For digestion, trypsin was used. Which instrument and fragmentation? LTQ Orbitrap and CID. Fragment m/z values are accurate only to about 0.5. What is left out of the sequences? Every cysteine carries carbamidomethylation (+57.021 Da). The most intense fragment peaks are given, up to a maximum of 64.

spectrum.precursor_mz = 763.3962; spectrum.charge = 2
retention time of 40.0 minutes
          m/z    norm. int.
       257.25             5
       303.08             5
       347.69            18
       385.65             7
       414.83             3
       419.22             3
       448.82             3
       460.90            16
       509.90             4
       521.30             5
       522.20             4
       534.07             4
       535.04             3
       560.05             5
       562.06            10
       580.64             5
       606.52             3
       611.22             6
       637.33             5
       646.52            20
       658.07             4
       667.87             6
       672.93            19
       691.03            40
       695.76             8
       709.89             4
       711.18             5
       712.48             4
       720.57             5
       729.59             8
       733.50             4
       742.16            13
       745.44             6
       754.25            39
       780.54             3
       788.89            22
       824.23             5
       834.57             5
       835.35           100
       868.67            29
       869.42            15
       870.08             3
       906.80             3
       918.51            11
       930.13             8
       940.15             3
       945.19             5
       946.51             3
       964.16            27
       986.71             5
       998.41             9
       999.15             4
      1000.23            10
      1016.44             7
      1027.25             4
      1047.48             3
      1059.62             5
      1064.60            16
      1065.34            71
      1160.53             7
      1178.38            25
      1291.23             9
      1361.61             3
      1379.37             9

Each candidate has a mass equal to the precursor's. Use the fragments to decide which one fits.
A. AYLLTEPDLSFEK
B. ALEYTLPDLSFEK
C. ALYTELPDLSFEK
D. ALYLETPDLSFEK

Candidate A, AYLLTEPDLSFEK.

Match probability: 0.99
Assigned peaks:
509.90	y4
835.35	y7
964.16	y8
1065.34	y9
1178.38	y10
1291.23	y11
646.52	y11²⁺
347.69	b3
460.90	b4
562.06	b5
691.03	b6
1016.44	b9
1379.37	b12
672.93	b6-H2O
998.41	b9-H2O
534.07	a5
754.25	p-H2O²⁺